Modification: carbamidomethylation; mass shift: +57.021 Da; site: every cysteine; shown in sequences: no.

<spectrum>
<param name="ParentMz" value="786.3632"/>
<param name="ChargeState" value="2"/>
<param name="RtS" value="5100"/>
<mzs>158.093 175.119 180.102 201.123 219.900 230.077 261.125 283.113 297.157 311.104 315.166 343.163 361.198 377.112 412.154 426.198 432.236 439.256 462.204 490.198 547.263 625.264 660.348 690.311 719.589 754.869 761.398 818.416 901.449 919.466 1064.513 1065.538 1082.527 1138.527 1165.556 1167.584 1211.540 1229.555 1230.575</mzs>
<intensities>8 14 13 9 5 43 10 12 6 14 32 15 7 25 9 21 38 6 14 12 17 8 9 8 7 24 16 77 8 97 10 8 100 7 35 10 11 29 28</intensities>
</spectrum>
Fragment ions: y(1)-NH3 158.093 | y(1) 175.119 | b(3) 230.077 | int(M(ox)Y-CO) 283.113 | int(M(ox)Y) 311.104 | a(4) 315.166 | b(4) 343.163 | y(2) 361.198 | int(M(ox)YT) 412.154 | b(5)-CH4SO 426.198 | y(3) 432.236 | a(5) 462.204 | b(5) 490.198 | y(4) 547.263 | y(5) 660.348 | b(7)-CH4SO 690.311 | y(6) 761.398 | y(7) 818.416 | y(8)-H2O 901.449 | y(8) 919.466 | y(9)-H2O 1064.513 | y(9) 1082.527 | y(10) 1229.555
Proposed sequence: GGDIM(ox)YTGTLDAWR
Reliability: high
Error: +2.1 ppm
Bonds covered: 11 of 13
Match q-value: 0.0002
From protein: ADP/ATP translocase (RvY_08772-1, A0A1D1VG77)
Location: 250-263
Protein's organism: Ramazzottius varieornatus
Observed mass: 1570.712 Da

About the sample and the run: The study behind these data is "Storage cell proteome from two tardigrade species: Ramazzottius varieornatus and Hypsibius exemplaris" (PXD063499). Species listed for the study: Ramazzottius varieornatus and Hypsibius exemplaris. Sample conditions: material: storage cells; treatment: starved 48 h. Enzymatic digestion was performed using trypsin. Mass spectrometer: Orbitrap Exploris 480. Fragmentation method: HCD.